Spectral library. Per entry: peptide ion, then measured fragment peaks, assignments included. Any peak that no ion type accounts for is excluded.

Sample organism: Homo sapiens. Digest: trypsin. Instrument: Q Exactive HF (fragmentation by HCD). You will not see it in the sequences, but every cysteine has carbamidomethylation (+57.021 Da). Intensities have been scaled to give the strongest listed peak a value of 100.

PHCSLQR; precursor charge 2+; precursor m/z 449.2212
133.043  2 imm C(cam)
158.092  5 y1-NH3
175.119  19 y1
207.124  15 a2
217.108  3 b2-H2O
235.119  57 b2
286.151  5 y2-NH3
298.097  9 HC internal
303.178  3 y2
391.689  3 y6-H2O^2
395.150  3 b3
400.695  73 y6^2
416.262  7 y3
503.293  26 y4
645.315  3 y5-H2O
646.298  6 y5-NH3
663.324  100 y5
800.383  20 y6
Probability correct: 0.99